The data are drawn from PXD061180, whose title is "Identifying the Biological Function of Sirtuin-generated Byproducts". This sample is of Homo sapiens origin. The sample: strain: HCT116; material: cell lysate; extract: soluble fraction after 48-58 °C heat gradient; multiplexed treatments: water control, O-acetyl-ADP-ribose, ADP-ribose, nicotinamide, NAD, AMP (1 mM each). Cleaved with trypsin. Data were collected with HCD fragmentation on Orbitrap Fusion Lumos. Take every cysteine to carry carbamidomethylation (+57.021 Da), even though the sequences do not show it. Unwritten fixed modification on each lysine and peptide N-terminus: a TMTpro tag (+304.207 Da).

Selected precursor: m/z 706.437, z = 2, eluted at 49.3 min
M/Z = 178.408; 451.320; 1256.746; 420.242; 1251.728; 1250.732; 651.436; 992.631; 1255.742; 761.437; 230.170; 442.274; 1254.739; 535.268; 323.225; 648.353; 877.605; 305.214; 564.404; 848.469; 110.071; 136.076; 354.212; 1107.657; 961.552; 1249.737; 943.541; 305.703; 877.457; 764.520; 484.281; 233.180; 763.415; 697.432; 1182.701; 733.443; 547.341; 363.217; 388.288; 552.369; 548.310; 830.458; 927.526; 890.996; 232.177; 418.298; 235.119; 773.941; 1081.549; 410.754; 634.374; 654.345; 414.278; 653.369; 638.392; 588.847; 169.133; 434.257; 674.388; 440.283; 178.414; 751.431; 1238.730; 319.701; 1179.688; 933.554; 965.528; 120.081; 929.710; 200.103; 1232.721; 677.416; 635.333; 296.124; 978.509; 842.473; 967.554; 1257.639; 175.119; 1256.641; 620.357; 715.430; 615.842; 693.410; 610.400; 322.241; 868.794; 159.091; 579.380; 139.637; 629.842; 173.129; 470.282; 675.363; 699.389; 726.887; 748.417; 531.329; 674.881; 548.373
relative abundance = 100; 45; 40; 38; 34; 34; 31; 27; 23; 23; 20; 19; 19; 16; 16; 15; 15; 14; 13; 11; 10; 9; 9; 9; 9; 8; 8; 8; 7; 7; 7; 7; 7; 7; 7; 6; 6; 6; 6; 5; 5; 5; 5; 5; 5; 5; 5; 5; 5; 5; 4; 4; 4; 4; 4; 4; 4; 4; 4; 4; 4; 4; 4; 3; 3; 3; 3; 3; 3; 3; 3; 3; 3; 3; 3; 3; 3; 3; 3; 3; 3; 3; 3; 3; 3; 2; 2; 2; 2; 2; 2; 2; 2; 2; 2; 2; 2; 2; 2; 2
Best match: DDLLSLK
Reliability: low
Also possible: DDILSLK - low
Leucine and isoleucine cannot be told apart here.
Peak assignments, taking the likeliest candidate: 305.214 -> whole tag; 420.242 -> b1; 451.320 -> y1; 535.268 -> b2; 564.404 -> y2; 620.357 -> a3; 648.353 -> b3; 651.436 -> y3; 697.432 -> precursor-H2O++; 733.443 -> a4; 761.437 -> b4; 764.520 -> y4; 830.458 -> b5-H2O; 848.469 -> b5; 877.605 -> y5; 933.554 -> a6; 943.541 -> b6-H2O; 961.552 -> b6; 992.631 -> y6